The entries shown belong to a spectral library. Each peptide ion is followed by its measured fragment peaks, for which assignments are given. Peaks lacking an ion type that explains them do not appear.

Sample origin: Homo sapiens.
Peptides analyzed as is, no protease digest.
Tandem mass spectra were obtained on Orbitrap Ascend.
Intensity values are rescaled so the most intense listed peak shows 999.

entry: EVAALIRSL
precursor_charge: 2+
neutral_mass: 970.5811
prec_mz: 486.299
mz: [132.102,143.118,157.134,171.113,185.129,201.124,211.108,219.134,229.119,242.150,256.166,282.145,300.156,301.205,353.182,358.209,369.249,371.192,375.235,383.277,454.314,466.267,488.320,579.354,601.404,672.441,735.455,743.478,753.465,842.543]
rel_int: [73,21,55,102,13,570,73,20,98,13,20,200,31,27,137,20,13,23,164,21,15,18,511,17,608,468,18,999,16,18]
assignment: ["y1","int. VA-CO","int. AL-CO","int. VA","int. AL","a2","b2-H2O","y2","b2","int. VAA","int. AAL","b3-H2O","b3","y5(2+)","b4-H2O","y3-NH3","int. AALI","b4","y3","int. LIR","int. ALIR","b5-H2O","y4","b6-H2O","y5","y6","b7-H2O","y7","b7","y8"]
How sure: almost certain